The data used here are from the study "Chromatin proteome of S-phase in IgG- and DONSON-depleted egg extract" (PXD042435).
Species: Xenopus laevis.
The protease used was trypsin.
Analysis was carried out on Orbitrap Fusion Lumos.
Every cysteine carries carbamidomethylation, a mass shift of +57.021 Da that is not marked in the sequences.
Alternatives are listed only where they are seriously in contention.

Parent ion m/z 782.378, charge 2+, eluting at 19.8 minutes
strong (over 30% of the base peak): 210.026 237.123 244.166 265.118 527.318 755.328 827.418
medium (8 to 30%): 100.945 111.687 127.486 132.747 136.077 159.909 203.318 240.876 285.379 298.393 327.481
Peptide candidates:
#1 TYDPSGDSTLPSVPK, 60%
#2 other, 40%
Measured neutral mass: 1562.741 Da
Peak assignments: 244.17 = y2 +PK; 527.32 = y5 +PSV; 265.12 = b2 +TY; 237.12 = a2; 136.08 = Imm-Y